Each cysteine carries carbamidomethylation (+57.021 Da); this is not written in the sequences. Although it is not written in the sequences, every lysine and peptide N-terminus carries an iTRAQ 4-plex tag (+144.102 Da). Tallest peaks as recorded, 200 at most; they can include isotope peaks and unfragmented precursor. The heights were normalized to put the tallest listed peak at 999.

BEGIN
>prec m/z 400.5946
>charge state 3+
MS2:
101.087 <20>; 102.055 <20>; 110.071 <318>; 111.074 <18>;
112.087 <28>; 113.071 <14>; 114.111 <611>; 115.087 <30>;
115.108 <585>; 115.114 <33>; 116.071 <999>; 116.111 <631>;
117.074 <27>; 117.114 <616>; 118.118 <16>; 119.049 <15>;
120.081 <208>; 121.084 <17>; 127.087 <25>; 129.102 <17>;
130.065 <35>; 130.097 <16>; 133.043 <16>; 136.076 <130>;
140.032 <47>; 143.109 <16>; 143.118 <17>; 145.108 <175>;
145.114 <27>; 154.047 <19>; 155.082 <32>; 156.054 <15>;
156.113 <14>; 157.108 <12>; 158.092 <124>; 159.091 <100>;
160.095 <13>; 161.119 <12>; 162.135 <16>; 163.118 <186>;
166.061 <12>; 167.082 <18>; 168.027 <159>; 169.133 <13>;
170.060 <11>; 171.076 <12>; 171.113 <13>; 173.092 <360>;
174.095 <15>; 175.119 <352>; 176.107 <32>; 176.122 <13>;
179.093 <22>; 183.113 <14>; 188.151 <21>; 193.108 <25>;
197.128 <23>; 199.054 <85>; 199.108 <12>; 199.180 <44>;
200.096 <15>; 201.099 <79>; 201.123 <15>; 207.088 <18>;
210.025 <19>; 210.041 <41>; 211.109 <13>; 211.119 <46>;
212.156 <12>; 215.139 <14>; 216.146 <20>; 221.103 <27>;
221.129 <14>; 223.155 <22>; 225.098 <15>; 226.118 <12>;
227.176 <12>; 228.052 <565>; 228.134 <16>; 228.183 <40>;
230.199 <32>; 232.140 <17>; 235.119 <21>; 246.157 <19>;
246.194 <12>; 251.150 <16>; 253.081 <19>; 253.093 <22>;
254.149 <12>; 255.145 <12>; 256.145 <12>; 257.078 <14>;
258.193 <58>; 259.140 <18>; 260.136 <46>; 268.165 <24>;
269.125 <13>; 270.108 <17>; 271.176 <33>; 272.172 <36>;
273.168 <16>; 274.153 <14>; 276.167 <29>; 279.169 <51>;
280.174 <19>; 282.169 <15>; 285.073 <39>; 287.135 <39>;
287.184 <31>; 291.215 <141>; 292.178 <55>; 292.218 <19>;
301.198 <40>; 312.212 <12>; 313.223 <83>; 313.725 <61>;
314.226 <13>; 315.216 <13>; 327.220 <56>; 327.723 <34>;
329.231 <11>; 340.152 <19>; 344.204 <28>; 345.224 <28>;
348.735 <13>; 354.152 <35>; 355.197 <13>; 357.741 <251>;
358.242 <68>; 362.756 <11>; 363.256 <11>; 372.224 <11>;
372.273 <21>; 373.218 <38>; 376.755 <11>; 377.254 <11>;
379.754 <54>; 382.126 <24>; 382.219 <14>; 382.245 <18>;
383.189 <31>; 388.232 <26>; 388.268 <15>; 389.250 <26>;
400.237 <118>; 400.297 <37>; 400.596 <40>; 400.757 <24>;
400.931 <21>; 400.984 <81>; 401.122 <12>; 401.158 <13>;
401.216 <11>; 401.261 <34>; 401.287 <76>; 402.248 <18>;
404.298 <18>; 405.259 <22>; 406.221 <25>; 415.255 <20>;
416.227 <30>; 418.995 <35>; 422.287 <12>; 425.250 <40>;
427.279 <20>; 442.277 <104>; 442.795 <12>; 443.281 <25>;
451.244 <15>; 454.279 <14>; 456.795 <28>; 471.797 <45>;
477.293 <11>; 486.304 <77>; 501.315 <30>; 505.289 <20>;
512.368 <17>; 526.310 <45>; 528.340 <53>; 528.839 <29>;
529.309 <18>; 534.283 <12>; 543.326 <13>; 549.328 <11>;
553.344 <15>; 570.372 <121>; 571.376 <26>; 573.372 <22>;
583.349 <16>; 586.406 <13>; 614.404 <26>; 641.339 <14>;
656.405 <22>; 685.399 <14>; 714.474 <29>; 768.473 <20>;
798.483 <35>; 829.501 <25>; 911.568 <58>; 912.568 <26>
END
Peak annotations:
y1 +R	175.119
y3 +GL	345.224
y4 +P	442.277
y5 +K	714.474
y5^2	357.741
y6 +D	829.501
y6^2	415.255
y7^2 +L	471.797
b1 +L	258.193
b3 +LD	486.304
b4^2 +K	379.754
b6^2 +PG	456.795
y1-H2O	157.108
y1-NH3	158.092
y2-NH3	271.176
y4-NH3	425.250
a1	230.199
precursor^3	400.596
internal PGL	268.165
internal KPG	427.279
internal LDK	501.315
imm R-NH3	112.087
tag ion	145.108
reporter	114.111
reporter	115.108
reporter	115.114
reporter	116.111
reporter	117.114
reporter isotope	118.118
y1 isotope	176.122
y5^2 isotope	358.242
precursor^3 isotope	400.931
y4 isotope	443.281
What it could be:
* LLDKPGLR	99%
Modifications: only the fixed ones
Error: -1.8 ppm
Share of listed intensity explained: 37%
Cleavages seen: 7 of 7
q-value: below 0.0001

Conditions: Source organism: Mus musculus. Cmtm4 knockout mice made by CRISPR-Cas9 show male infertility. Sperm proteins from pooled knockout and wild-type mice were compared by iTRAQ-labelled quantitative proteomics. Recorded for this sample: material: sperm; itraq mix: Cmtm4 knockout and wild type. Digestion of the proteins employed trypsin. Mass spectrometer: Q Exactive.